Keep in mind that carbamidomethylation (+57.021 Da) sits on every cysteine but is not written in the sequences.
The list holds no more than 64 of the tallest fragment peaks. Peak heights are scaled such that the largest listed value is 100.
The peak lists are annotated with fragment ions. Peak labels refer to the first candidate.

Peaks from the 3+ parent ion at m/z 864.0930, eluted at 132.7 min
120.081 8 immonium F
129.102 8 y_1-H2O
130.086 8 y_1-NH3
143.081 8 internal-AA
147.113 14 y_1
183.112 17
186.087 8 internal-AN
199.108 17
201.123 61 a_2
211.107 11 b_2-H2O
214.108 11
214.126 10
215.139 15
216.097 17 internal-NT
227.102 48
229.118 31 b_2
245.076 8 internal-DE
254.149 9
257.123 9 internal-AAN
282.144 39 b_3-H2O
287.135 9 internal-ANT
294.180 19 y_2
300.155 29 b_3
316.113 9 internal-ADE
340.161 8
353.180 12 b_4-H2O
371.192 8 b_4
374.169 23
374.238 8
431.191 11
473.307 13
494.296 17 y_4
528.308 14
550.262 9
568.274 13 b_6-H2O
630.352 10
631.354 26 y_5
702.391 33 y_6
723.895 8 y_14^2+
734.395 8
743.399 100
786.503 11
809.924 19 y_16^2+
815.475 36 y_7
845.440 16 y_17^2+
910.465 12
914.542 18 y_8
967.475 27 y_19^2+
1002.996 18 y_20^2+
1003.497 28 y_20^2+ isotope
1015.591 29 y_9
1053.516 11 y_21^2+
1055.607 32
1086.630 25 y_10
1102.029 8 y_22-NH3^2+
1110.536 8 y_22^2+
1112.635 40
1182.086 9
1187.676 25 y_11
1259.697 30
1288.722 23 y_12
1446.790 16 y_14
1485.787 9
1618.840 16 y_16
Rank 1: EVAANTADEAGDGTTTATVLAHSIFK [99%]
Chemical formula: C110H176N30O42
Precursor mass error: +0.5 ppm
Matched intensity: 61%
Bond coverage: 20 of 25

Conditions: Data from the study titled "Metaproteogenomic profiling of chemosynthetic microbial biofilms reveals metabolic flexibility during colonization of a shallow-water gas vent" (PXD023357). Recorded for this sample: organism: microbial mat metagenome (Epsilon- and Gammaproteobacteria); material: filamentous microbial biofilm; setting: shallow-water marine gas vent, about 3 m depth; extract: total protein, Laemmli buffer and urea, in-gel trypsin digest; method: label-free nanoLC-MS/MS, C18, Q Exactive HF, data-dependent acquisition. Cleavage enzyme: trypsin.